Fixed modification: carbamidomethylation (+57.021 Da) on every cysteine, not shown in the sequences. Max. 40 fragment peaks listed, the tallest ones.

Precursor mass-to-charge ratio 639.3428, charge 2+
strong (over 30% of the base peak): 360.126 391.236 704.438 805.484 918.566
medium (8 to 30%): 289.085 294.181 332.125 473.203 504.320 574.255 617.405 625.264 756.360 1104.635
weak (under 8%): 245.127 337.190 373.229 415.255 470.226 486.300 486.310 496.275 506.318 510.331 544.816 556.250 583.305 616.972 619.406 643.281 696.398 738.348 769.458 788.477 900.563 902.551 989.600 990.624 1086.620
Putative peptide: [Acetyl]-MDALTSILPFK
Confidence in the match: almost certain
Modifications: acetylation on the N-terminus
Molecular formula: C59H96N12O17S
Theoretical neutral mass: 1276.6737 Da
Mass error: -2.1 ppm
Backbone bonds with an ion: 9 of 10
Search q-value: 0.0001
Order taken from the database: F10-K11
Explained peaks: 245.127 is int PF | 289.085 is b2 | 294.181 is y2 | 332.125 is a3 | 360.126 is b3 | 391.236 is y3 | 415.255 is int LTSI | 473.203 is b4 | 486.300 is y9-H2O 2+ | 486.310 is y4-H2O | 504.320 is y4 | 556.250 is b5-H2O | 574.255 is b5 | 617.405 is y5 | 643.281 is b6-H2O | 704.438 is y6 | 756.360 is b7-H2O | 805.484 is y7 | 900.563 is y8-H2O | 918.566 is y8 | 989.600 is y9 | 1086.620 is y10-H2O | 1104.635 is y10

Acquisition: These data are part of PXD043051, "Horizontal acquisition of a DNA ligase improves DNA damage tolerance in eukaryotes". In terms of species, the sample is from Adineta vaga. Experimental condition: material: whole animal soluble protein extract. Digestion was done with trypsin. The instrument used was timsTOF Pro.